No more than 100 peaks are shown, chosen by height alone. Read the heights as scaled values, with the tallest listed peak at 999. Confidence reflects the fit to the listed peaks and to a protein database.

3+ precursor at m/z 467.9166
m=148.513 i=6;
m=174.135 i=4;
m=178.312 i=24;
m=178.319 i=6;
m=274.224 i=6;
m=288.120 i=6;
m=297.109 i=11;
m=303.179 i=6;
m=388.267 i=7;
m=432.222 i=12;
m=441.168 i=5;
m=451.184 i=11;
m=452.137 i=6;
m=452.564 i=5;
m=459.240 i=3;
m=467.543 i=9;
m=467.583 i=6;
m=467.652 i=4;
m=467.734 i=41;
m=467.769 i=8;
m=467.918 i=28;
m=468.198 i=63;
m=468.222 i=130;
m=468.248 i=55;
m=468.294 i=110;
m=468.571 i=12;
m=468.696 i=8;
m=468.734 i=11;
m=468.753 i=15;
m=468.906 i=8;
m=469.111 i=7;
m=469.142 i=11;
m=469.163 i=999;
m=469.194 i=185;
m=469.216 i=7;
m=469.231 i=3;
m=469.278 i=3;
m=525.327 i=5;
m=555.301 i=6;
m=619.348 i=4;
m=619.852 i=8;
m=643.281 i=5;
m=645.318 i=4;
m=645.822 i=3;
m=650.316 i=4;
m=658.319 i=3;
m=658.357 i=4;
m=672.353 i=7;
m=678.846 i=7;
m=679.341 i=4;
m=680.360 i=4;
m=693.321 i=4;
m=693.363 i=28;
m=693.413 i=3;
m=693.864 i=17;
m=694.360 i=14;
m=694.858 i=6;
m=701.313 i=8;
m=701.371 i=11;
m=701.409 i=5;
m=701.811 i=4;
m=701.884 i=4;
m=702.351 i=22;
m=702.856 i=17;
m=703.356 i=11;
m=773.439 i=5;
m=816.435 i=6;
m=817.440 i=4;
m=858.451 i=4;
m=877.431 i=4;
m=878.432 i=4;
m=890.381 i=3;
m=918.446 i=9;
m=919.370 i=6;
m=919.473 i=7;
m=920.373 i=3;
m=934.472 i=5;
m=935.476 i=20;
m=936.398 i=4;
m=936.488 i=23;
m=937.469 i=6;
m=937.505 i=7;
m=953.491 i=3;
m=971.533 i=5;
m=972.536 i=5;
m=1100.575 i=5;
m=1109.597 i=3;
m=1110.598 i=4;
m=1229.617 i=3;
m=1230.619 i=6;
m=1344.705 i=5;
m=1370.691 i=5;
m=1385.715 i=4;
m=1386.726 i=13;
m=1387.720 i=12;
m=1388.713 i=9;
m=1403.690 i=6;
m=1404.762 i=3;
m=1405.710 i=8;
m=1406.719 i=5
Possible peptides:
1. REELRDHRKY: 99%
Chemical formula: C59H96N22O18
Monoisotopic mass: 1400.7273 Da
Backbone bonds with an ion: 8 of 9
Source protein: CMRF35-like molecule 9 (CD300LG, Q6UXG3)
Neutral mass: 1400.728 Da
Peak identities:
c1: 174.14
c2: 303.18
c3: 432.22
precursor³⁺: 467.92
c8²⁺: 555.30
c9²⁺: 619.35
precursor²⁺: 701.37
z5+H: 703.36
c6: 816.44
c6 13C: 817.44
z6: 858.45
c7: 953.49
z7: 971.53
z7+H: 972.54
z8: 1100.58
c8: 1109.60
c8 13C: 1110.60
z9: 1229.62
z9+H: 1230.62

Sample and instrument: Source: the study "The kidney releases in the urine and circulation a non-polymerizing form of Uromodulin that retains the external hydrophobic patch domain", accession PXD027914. Species sampled: Homo sapiens. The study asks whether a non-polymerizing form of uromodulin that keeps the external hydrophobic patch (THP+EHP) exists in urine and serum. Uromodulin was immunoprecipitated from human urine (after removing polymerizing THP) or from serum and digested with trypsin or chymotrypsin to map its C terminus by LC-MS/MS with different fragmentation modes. Digest: chymotrypsin. The fragmentation method was EThcD.